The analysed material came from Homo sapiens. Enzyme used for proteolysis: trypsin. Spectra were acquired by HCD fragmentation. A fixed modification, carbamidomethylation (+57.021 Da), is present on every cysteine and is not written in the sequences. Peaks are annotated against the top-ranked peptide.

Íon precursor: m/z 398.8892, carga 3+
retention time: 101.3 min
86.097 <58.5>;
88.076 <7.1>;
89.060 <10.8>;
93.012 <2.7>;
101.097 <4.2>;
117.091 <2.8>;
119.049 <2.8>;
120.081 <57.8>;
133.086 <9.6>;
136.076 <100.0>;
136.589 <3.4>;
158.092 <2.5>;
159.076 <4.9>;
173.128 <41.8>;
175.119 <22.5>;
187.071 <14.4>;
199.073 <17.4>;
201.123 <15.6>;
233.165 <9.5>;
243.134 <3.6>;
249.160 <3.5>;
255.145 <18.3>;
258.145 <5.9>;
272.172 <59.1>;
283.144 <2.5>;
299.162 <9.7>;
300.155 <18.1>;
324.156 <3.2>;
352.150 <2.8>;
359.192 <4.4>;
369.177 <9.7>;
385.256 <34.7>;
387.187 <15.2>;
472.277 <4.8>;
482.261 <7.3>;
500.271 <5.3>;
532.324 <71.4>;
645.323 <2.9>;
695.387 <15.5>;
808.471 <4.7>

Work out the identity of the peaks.
175.12 y1 +R, 272.17 y2 +P, 136.59 y2++, 385.26 y3 +L, 532.32 y4 +F, 695.39 y5 +Y, 808.47 y6 +L, 201.12 b2 +SL, 258.15 b3 +G, 387.19 b4 +E, 500.27 b5 +L, 158.09 y1-NH3, 255.15 y2-NH3, 369.18 b4-H2O, 482.26 b5-H2O, 645.32 b6-H2O, 173.13 a2, 359.19 a4, 472.28 a5, 159.08 int GE-CO, 187.07 int GE, 243.13 int EL, 300.16 int LGE, 86.10 imm. L/I, 120.08 imm. F, 136.08 imm. Y

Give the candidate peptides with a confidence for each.
SLGELYFLPR
Probability: 0.99

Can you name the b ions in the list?
b2, b3, b4 and b5.

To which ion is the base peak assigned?
m/z 136.076 is imm. Y: the immonium ion of tyrosine.

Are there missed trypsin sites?
No missed cleavages.

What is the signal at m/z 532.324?
For m/z 532.324, the assignment is y4: the last 4 residues (FLPR), charge 1+.